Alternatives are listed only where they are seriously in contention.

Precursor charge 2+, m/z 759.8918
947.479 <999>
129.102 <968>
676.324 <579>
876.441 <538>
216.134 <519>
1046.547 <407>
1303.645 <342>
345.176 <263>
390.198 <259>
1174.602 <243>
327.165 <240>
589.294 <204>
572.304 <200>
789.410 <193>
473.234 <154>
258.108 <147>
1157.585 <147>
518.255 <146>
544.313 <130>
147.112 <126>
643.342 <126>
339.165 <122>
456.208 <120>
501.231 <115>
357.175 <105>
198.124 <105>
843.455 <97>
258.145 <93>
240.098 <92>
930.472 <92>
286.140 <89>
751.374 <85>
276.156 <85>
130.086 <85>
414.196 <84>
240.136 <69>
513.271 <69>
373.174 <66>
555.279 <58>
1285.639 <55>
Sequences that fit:
  SKEQVASISAQNEK: 99%
Modifications: none
Formula: C62H107N19O25
Calculated mass: 1517.7686 Da
Mass error: +0.3 ppm
Explained intensity: 94%
Bonds covered: 12 of 13
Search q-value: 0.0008
Protein: Chaperonin GroEL (groL, E6MF26)
Residues: 142-155
Species: Pseudoramibacter alactolyticus
Measured neutral mass: 1517.769 Da
Explained peaks: 129.102 [y1-H2O]; 130.086 [y1-NH3]; 147.112 [y1]; 198.124 [b2-H2O]; 216.134 [b2]; 240.098 [EQ-H2O internal]; 258.108 [EQ internal]; 258.145 [y2-H2O]; 276.156 [y2]; 327.165 [b3-H2O]; 345.176 [b3]; 357.175 [b7-NH3++]; 373.174 [y3-NH3]; 390.198 [y3]; 456.208 [b4-NH3]; 473.234 [b4]; 501.231 [y4-NH3]; 518.255 [y4]; 544.313 [a5]; 555.279 [b5-NH3]; 572.304 [b5]; 589.294 [y5]; 643.342 [b6]; 676.324 [y6]; 751.374 [precursor-NH3++]; 789.410 [y7]; 843.455 [b8]; 876.441 [y8]; 947.479 [y9]; 1046.547 [y10]; 1157.585 [y11-NH3]; 1174.602 [y11]; 1285.639 [y12-H2O]; 1303.645 [y12]

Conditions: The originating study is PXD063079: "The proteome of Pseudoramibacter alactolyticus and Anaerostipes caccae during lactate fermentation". Organisms in this study: Anaerostipes caccae and Pseudoramibacter alactolyticus. The protease here was trypsin. These are HCD spectra acquired on Q Exactive.